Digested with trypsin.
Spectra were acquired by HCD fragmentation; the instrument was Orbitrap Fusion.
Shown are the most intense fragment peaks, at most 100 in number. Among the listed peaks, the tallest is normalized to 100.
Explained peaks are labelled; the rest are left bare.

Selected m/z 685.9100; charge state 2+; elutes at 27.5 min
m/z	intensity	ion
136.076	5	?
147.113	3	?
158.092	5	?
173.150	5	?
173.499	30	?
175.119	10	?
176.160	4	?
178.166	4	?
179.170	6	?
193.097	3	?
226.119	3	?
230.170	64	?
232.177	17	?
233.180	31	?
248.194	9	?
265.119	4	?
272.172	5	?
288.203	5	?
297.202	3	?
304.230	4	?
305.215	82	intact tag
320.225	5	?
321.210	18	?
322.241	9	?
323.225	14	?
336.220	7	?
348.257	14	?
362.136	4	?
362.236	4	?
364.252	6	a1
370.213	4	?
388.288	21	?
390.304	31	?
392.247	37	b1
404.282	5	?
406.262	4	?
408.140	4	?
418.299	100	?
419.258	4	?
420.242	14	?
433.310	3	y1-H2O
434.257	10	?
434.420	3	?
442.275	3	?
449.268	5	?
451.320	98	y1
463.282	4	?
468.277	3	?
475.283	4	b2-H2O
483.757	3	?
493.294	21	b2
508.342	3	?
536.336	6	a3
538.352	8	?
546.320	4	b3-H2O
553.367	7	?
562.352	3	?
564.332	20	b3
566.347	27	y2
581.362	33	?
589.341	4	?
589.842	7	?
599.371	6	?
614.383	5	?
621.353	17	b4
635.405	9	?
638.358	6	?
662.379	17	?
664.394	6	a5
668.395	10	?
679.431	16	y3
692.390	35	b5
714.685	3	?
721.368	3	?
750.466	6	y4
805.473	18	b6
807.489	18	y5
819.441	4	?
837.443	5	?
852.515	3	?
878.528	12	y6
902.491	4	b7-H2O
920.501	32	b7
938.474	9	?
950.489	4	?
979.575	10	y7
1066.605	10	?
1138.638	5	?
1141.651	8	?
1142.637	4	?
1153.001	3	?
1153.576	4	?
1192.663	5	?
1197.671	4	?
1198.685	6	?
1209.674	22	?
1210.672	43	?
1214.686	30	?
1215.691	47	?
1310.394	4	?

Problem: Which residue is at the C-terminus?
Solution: K, that is, lysine.

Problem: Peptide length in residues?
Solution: Residues: 8.

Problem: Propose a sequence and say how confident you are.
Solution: [TMTpro]-STAGALDK[TMTpro] - high

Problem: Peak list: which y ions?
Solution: y1, y2, y3, y4, y5, y6 and y7.

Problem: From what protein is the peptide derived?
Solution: Volume-regulated anion channel subunit LRRC8C (Lrrc8c, Q498T9), residues 225 to 232.

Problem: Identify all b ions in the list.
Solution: b1, b2, b3, b4, b5, b6 and b7.

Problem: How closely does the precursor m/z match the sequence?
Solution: The calculated m/z equals 685.9104; accordingly, the error equals -0.6 ppm.